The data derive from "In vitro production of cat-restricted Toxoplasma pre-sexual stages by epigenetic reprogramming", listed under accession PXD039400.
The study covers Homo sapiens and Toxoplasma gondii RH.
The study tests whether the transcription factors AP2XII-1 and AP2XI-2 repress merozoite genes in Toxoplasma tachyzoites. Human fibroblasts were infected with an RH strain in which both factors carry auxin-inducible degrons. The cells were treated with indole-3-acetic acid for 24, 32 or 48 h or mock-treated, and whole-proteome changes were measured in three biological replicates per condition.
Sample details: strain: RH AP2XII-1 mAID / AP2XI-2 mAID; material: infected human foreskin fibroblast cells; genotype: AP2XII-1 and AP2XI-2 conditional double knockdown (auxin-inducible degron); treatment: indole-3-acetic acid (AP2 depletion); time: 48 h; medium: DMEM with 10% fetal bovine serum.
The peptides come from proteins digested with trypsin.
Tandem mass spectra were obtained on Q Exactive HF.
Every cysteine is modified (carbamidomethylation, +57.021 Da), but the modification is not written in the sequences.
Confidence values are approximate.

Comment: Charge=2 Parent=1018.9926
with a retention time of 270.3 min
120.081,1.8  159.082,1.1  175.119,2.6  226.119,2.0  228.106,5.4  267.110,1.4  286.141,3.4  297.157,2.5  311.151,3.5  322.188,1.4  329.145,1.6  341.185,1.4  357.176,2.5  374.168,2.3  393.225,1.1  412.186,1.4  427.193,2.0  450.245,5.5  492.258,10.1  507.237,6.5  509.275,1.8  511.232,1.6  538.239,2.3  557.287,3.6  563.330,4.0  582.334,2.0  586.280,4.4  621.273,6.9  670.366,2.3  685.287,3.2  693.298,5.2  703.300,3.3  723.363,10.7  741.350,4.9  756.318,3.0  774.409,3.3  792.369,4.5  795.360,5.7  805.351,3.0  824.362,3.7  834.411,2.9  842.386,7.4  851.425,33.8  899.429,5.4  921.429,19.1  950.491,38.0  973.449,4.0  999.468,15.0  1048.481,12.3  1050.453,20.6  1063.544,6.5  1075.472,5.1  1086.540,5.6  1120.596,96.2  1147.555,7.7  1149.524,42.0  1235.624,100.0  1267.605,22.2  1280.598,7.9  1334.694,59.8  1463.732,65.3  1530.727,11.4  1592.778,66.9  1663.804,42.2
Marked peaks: y1 175.119, y2 322.188, y3 393.225, y4 450.245, y5 563.330, y6 723.363, y7 851.425, y8 950.491, y10 1120.596, y11 1235.624, y12 1334.694, y13 1463.732, y14 1592.778, y15 1663.804, b5 374.168, b6-H2O 427.193, b8-H2O 685.287, internal DGL 286.141, imm. F 120.081
Best match: GSSAAAEEVDGLVQCLGAFR
ID confidence: 0.99
Also possible: -
Formula: C85H137N25O31S
Precursor error: +3.6 ppm
Explained intensity: 65%
Residues whose order the peaks leave open: G1-A5, G11-L12